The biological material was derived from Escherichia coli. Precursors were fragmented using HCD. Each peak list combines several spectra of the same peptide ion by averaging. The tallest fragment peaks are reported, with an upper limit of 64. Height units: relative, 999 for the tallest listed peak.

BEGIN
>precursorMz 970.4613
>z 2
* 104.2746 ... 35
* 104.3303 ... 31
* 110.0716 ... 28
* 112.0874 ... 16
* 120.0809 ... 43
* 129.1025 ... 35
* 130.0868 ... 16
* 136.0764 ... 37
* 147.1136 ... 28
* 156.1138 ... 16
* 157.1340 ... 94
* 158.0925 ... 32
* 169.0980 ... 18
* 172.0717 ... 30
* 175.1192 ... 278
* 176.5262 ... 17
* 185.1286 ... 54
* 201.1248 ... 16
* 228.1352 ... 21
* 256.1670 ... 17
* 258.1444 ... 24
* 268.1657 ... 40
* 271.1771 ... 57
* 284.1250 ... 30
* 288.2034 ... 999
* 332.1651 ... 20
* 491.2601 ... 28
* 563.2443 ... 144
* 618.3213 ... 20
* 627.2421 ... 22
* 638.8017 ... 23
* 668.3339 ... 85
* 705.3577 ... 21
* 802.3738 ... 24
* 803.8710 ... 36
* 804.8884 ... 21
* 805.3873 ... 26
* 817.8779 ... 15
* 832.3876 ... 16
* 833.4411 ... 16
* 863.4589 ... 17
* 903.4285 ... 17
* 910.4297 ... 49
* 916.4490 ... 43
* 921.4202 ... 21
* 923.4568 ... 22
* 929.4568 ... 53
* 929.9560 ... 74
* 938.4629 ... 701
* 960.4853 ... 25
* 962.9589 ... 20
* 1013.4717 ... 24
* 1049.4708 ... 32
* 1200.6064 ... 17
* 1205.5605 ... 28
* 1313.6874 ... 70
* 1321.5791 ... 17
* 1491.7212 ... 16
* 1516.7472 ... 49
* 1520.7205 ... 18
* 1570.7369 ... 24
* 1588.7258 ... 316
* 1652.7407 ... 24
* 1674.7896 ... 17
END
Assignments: 288.2034 (y2); 938.4629 (precursor-CH4SO^2); 1588.7258 (b17-CH4SO); 175.1192 (y1); 563.2443 (b6-CH4SO); 157.1340 (a2); 1313.6874 (y13); 271.1771 (y2-NH3); 185.1286 (b2); 910.4297 (b9); 916.4490 (y9); 268.1657 (b3-CH4SO); 158.0925 (y1-NH3); 805.3873 (y16^2 M+1); 960.4853 (b10-CH4SO); 1652.7407 (b17); 802.3738 (y8-NH3); 1013.4717 (y10-NH3); 627.2421 (b6); 228.1352 (int LN); 804.8884 (y16^2); 705.3577 (y7); 332.1651 (b3); 618.3213 (y6); 1200.6064 (y12); 112.0874 (immonium R-NH3)
Proposed sequence: AIM(+15.99)ASDLGLNPNSAGSDIR with a sodium ion in place of a proton (+21.982 Da) (unlocalised) (99%)
Protein match: Ribosome-recycling factor (frr, P0A805); Location: 81-99